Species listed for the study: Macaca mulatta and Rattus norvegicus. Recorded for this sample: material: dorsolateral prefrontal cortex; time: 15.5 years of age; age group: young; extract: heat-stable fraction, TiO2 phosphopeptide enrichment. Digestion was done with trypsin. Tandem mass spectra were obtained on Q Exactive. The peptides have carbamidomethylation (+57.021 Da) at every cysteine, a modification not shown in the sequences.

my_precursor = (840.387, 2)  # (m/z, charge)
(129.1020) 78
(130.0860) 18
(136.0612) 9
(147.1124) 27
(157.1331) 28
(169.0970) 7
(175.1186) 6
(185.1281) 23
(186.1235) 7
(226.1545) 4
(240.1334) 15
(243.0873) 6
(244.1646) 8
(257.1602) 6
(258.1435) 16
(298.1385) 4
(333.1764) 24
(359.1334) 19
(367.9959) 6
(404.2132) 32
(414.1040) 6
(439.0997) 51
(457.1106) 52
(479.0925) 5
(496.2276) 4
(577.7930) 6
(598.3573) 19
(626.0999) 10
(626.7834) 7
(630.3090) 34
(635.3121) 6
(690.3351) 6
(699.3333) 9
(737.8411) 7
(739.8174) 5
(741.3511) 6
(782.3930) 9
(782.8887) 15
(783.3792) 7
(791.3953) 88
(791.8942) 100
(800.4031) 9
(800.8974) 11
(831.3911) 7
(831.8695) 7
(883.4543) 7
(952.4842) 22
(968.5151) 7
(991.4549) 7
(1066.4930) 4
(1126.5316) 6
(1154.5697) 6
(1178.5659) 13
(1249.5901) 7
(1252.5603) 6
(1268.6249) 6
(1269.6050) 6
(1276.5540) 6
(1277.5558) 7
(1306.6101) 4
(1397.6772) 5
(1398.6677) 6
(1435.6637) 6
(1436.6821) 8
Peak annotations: 147.1124 -> y1+ | 333.1764 -> y3+ | 404.2132 -> y4+ | 630.3090 -> y6+ | 1066.4930 -> y9+ | 1252.5603 -> y11+ | 626.7834 -> y11++ | 185.1281 -> b2+ | 883.4543 -> b8+ | 1276.5540 -> b11+ | 129.1020 -> y1-H2O+ | 130.0860 -> y1-NH3+ | 258.1435 -> y2-H2O+ | 699.3333 -> y7-H3PO4+ | 968.5151 -> y9-H3PO4+ | 1154.5697 -> y11-H3PO4+ | 577.7930 -> y11-H3PO4++ | 1268.6249 -> y12-H3PO4+ | 739.8174 -> y13-NH3++ | 952.4842 -> b9-H3PO4+ | 157.1331 -> a2+ | 791.3953 -> precursor-H3PO4++ | 831.8695 -> precursor-NH3++ | 298.1385 -> internal-PEA | 791.8942 -> precursor-H3PO4++ 13C | 1277.5558 -> b11+ 13C
First choice: ALENGELRS(ph)PEAGEK
Estimated probability: 99%
Alternatives: none
PTMs: phosphorylation on S9
Elemental formula: C66H111N20O29P
Intensity explained: 60%
Source protein: non-specific serine/threonine protein kinase (LMTK3, F6ZF93)
Protein positions: 1002-1016
Protein's organism: Macaca mulatta
Observed mass: 1678.759 Da
Order not shown by the fragments: A1-L2, E3-N4, G5-E6, L7-R8, P10-E11, G13-E14